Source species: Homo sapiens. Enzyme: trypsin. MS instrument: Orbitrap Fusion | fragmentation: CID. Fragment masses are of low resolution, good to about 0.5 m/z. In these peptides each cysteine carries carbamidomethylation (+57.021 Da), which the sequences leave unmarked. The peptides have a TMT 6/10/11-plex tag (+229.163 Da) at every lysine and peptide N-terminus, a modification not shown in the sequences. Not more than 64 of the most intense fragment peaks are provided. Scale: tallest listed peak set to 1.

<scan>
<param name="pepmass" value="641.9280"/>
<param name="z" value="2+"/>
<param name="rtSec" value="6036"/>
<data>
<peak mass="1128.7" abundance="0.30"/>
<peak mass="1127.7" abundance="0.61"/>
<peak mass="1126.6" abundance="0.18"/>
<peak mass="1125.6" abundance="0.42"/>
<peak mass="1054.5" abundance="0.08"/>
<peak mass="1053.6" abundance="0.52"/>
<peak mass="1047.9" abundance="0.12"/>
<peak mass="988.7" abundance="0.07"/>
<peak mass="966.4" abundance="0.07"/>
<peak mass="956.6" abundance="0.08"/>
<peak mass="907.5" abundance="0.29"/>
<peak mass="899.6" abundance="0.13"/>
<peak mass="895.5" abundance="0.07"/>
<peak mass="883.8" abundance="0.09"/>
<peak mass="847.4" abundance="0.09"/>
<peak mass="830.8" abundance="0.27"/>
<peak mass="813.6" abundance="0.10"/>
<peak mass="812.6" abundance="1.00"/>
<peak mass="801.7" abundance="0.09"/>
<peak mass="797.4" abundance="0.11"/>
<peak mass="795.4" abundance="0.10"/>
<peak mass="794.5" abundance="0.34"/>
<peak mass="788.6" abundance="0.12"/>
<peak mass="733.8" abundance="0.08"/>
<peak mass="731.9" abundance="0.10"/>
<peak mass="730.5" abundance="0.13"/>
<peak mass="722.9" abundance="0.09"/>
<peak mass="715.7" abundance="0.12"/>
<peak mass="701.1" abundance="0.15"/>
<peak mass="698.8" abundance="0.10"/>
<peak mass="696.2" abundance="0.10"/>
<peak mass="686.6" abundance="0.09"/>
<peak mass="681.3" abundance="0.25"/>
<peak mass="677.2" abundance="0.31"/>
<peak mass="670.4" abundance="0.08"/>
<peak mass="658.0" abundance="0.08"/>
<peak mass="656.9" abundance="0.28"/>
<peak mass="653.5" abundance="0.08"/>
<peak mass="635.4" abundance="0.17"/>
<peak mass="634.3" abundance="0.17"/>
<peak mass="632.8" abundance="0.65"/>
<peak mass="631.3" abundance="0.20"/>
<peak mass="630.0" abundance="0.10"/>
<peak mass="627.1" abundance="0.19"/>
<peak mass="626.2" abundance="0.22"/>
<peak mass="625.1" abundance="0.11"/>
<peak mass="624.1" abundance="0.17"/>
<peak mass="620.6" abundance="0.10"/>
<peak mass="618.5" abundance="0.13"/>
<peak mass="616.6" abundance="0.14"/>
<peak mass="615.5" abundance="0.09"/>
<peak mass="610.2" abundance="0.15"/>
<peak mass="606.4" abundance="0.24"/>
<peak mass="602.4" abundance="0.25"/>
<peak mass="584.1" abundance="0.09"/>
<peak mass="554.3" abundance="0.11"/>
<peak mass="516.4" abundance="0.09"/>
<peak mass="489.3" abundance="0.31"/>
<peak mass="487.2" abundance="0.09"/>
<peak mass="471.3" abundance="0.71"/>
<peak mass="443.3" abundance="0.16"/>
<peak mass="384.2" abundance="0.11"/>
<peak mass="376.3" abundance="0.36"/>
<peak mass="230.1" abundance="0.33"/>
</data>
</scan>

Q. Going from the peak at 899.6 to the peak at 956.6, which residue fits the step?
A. A gap of 57.0 fits glycine (G), residue mass 57.0.

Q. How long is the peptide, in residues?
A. Number of residues: 8.

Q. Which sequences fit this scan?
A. PGSPIILK (0.90); alternatively TGVPPLLK (0.05)

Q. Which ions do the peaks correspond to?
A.
y5: 812.6
b3: 471.3
p-H2O++: 632.8
y1: 376.3
b6: 794.5
y2: 489.3
b7: 907.5
y3: 602.4
b5: 681.3
a3: 443.3
y6: 899.6
b2: 384.2
y5 iso1: 813.6
b6 iso1: 795.4
a5: 653.5
y7: 956.6

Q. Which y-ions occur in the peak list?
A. y1, y2, y3, y5, y6 and y7.

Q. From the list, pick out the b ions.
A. b2, b3, b5, b6 and b7.

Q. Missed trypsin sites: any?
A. Missed sites: 0.